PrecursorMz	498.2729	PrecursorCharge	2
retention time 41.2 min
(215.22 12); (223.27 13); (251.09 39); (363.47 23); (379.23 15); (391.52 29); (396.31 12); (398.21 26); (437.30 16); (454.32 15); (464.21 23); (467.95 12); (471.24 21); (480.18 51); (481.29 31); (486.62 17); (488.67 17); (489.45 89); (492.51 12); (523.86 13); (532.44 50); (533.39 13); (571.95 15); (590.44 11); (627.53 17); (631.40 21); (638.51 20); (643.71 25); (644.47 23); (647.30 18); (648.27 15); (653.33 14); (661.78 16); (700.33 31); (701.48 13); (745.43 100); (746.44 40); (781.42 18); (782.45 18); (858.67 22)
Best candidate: HLNVPRPY
Match probability: 98%
Chemical formula: C46H70N14O11
Calculated monoisotopic mass: 994.5348 Da
Intensity explained: 42%
Backbone bonds with an ion: 4 of 7
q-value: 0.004
Peptide ends: one end was not made by the enzyme
Annotation: [(223.27, "a2"), (251.09, "b2"), (464.21, "b4"), (489.45, "precursor-H2O²⁺"), (532.44, "y4"), (533.39, "y4 iso1"), (631.40, "y5"), (745.43, "y6"), (746.44, "y6 iso1"), (858.67, "y7")]

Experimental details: Origin (species): Homo sapiens. The proteins were cleaved with trypsin. Fragmentation was carried out by CID, with LTQ Orbitrap Velos as the instrument. The fragment scans are low resolution (about ±0.5 m/z).